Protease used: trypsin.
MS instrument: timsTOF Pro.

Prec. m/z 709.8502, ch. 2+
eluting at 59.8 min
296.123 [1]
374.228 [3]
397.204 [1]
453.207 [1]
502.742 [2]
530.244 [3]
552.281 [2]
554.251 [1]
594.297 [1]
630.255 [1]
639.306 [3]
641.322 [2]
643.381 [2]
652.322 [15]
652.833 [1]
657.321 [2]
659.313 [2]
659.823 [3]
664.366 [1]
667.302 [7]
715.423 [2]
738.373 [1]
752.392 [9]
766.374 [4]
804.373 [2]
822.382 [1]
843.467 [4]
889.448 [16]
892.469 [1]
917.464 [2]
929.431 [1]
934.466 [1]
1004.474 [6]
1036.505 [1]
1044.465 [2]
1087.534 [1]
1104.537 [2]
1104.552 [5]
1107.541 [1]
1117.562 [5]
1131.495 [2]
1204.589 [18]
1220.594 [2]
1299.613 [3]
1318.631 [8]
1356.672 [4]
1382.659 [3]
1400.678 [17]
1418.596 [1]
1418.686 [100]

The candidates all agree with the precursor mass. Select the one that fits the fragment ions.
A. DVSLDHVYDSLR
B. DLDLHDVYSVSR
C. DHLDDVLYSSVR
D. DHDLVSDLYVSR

The answer is A. A count of matched b and y ions gives 12 for A, 1 for B, 0 for C and 2 for D.

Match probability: 99%
Peak identities: 1418.686 parent, 1204.589 y10, 889.448 y7, 752.392 y6, 667.302 b6, 1004.474 y8, 1117.562 y9, 766.374 b7, 639.306 a6, 530.244 b5, 502.742 y8^2, 1131.495 b10, 1044.465 b9, 397.204 b4-H2O, 453.207 int. SLDH, 929.431 b8, 738.373 a7